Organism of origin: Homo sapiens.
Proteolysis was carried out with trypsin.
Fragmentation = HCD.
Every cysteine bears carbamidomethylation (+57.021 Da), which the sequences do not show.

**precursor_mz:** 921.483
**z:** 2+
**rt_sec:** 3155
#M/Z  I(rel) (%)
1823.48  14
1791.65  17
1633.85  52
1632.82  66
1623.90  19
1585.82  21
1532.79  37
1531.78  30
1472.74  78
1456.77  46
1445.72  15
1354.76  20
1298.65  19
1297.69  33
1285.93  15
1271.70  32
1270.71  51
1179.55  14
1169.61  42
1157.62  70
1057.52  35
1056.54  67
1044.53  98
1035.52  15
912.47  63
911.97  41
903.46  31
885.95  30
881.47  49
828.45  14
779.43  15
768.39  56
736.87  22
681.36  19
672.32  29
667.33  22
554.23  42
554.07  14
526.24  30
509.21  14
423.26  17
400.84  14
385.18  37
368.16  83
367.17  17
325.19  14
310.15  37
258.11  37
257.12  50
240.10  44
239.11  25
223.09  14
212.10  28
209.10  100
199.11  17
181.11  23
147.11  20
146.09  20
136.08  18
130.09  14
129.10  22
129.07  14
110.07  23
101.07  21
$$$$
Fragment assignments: y1 at 147.11 | y3 at 423.26 | y6 at 681.36 | y7 at 768.39 | y8 at 881.47 | y9 at 1044.53 | y10 at 1157.62 | y11 at 1270.71 | y12 at 1456.77 | b2 at 257.12 | b3 at 385.18 | y1-H2O at 129.10 | y1-NH3 at 130.09 | b2-H2O at 239.11 | b2-NH3 at 240.10 | b3-H2O at 367.17 | b3-NH3 at 368.16 | b4-NH3 at 554.23 | b5-NH3 at 667.33 | b6-H2O at 779.43 | b8-NH3 at 1056.54 | a1 at 101.07 | precursor-H2O^2 at 911.97 | precursor-NH3^2 at 912.47 | immonium Y at 136.08
Hits:
1) QQQWLLYLSNSGYLK isolated at M+1: 90%
Monoisotopic mass: 1839.9519 Da; Protein match: Nuclear pore complex protein Nup205 (NUP205, Q92621); Position in protein: 1509-1523; Measured neutral mass: 1840.951 Da (M+1 peak); Residues the ladder does not order: N10-G12, Y13-L14